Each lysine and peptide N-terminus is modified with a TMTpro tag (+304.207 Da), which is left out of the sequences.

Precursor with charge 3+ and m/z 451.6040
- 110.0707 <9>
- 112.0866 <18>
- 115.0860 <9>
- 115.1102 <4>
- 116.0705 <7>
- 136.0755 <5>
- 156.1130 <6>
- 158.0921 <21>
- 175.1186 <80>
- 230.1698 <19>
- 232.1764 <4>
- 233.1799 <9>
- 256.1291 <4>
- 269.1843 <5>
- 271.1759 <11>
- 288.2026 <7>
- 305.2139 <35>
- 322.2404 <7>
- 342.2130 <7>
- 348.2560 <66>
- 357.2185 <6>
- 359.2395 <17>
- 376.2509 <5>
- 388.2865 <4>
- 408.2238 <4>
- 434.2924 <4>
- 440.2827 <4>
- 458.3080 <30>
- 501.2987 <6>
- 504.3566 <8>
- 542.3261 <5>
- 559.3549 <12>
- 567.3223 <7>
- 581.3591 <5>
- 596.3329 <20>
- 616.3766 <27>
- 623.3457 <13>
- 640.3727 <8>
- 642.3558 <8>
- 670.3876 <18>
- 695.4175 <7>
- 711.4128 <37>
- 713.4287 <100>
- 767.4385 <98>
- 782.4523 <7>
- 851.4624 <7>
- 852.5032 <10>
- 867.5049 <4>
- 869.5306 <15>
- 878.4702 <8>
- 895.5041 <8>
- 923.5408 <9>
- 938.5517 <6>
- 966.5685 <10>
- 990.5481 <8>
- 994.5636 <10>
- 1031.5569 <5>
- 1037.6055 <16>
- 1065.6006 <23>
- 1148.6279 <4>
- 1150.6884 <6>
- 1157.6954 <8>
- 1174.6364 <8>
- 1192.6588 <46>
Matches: no peptide assigned

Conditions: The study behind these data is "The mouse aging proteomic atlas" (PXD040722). Source organism: Mus musculus. Conditions of this sample: strain: C57BL/6J; genotype: wild type; mixed in run: ages 6, 15, 24 and 30 months. The sample was digested using trypsin. MS used: Orbitrap Fusion Lumos.